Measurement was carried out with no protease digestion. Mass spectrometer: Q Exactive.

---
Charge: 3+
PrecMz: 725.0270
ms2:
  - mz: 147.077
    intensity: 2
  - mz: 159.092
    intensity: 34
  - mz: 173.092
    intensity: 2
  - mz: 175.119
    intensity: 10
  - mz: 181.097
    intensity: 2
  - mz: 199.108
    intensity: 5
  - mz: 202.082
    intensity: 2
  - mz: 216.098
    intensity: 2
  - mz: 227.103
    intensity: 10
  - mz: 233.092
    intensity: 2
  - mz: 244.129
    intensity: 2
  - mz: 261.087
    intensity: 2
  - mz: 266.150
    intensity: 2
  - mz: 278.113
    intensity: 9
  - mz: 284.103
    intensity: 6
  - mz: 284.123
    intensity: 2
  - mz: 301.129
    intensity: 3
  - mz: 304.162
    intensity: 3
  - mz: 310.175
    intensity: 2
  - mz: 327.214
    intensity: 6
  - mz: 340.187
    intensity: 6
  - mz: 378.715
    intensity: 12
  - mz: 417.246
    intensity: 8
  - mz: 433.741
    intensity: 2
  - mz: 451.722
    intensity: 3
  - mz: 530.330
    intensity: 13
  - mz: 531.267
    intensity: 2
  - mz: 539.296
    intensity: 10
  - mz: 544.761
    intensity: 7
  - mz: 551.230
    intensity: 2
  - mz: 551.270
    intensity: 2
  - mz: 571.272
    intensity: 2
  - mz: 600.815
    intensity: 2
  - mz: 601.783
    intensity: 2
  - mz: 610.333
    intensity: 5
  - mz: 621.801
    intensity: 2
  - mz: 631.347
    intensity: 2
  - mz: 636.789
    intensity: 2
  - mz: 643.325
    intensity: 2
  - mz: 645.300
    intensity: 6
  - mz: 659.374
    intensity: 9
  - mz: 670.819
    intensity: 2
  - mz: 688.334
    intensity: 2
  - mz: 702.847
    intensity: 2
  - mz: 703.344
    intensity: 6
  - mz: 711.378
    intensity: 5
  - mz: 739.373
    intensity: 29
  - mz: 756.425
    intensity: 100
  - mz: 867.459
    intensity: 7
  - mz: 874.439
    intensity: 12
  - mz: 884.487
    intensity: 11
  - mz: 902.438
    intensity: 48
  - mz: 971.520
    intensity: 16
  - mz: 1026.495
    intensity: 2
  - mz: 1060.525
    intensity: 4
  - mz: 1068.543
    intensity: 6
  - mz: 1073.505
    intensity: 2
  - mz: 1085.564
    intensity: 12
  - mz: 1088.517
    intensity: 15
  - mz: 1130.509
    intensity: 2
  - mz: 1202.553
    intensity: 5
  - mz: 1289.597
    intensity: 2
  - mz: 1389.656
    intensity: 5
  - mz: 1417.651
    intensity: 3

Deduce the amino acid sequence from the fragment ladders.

Since the precursor at m/z 725.0270 has charge 3+, its neutral mass is 2172.059 Da.

y series read C-terminus first; origin at water plus a proton (19.018):
y1 175.119: +156.101 = R
y2 304.162: +129.043 = E
y3 417.246: +113.084 = L/I
y4 530.330: +113.084 = L/I
y5 659.374: +129.044 = E
y6 756.425: +97.051 = P
y7 884.487: +128.062 = Q
y8 971.520: +87.033 = S
y9 1085.564: +114.044 = N
What is left from the last y ion to MH+: 1087.50 = unidentified residues

b ladder as read from the N-terminus, with a proton (1.007) as the base:
b(n) 327.214: +326.207 = unidentified residues
b(n) 539.296: +212.082 = a gap that fits D + P (order open)
b(n) 610.333: +71.037 = A
b(n) 739.373: +129.040 = E
b(n) 902.438: +163.065 = Y
b(n) 1088.517: +186.079 = W
b(n) 1202.553: +114.036 = N
b(n) 1289.597: +87.044 = S
b(n) 1417.651: +128.054 = Q

Sequence with mass gaps: <326.207><212.082>AEYWNSQPELLER. I and L are not distinguished.

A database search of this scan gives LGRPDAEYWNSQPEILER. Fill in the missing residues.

326.207: LGR, 326.207 by calculation
212.082: PD, 212.080 by calculation
Whole peptide: calculated 2172.060 Da, measured 2172.059.

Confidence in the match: 99%
Identified fragments: [(159.092, "imm W"), (175.119, "y1"), (199.108, "internal PE-CO"), (202.082, "internal NS"), (216.098, "internal SQ"), (227.103, "internal PE"), (284.123, "internal PDA"), (301.129, "internal WN"), (304.162, "y2"), (327.214, "b3"), (340.187, "internal PEI"), (378.715, "y6²⁺"), (417.246, "y3"), (433.741, "y7-H2O²⁺"), (451.722, "b8²⁺"), (530.330, "y4"), (539.296, "b5"), (544.761, "b9²⁺"), (601.783, "b10²⁺"), (610.333, "b6"), (636.789, "b11-NH3²⁺"), (645.300, "b11²⁺"), (659.374, "y5"), (711.378, "a7"), (739.373, "b7"), (756.425, "y6"), (867.459, "y7-NH3"), (874.439, "a8"), (884.487, "y7"), (902.438, "b8"), (971.520, "y8"), (1060.525, "a9"), (1068.543, "y9-NH3"), (1085.564, "y9"), (1088.517, "b9"), (1202.553, "b10"), (1289.597, "b11"), (1389.656, "a12"), (1417.651, "b12")]